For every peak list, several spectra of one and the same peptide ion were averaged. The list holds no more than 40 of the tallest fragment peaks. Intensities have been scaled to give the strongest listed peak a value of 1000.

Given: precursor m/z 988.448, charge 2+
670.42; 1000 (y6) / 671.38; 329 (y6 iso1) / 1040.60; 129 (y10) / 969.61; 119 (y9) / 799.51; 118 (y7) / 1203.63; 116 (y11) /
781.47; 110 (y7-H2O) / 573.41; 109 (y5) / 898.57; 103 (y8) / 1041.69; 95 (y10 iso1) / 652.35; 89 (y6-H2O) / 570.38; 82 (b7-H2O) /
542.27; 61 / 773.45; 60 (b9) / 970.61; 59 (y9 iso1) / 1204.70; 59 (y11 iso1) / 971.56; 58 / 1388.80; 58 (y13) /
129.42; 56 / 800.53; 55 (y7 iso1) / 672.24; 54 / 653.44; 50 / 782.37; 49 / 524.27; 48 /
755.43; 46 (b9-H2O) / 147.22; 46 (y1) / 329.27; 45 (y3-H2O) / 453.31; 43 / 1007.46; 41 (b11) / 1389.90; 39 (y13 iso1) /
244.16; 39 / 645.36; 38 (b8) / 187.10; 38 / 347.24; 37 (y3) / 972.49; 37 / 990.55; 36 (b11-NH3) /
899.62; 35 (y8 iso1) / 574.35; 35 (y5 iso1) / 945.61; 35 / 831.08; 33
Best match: ASGGEGEGQYAAVEPPEEAK
P(correct): 99%
Calculated mass: 1974.8807 Da | Bonds covered: 11 of 19 | Stretches of unproven order: A1-E7, P16-E17, E18-A19

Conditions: Sample origin: Zea mays. The fragmentation method was HCD. Low-resolution MS/MS; allow 0.5 m/z on fragment masses.